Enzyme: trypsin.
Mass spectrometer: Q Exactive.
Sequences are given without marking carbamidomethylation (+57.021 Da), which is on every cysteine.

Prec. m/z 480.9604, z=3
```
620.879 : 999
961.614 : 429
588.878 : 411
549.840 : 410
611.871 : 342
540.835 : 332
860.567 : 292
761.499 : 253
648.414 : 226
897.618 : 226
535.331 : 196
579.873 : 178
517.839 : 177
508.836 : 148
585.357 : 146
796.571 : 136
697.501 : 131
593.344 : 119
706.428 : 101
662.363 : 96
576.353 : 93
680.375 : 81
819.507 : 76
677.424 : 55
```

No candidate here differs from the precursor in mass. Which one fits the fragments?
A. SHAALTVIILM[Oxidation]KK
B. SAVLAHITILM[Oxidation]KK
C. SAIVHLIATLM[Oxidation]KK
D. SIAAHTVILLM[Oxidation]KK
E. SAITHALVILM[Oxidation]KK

Which one? D, SIAAHTVILLM[Oxidation]KK. The counts of b and y ions that match are 7 for A, 3 for B, 3 for C, 10 for D and 5 for E.

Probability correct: 0.99
Peak assignments: {"517.839": "y9-CH4SO++", "535.331": "y4", "540.835": "y9-H2O++", "549.840": "y9++", "576.353": "y10-H2O++", "585.357": "y10++", "588.878": "y11-CH4SO++", "611.871": "y11-H2O++", "620.879": "y11++", "648.414": "y5", "662.363": "b7-H2O", "677.424": "y12++", "680.375": "b7", "697.501": "y6-CH4SO", "761.499": "y6", "796.571": "y7-CH4SO", "860.567": "y7", "897.618": "y8-CH4SO", "961.614": "y8"}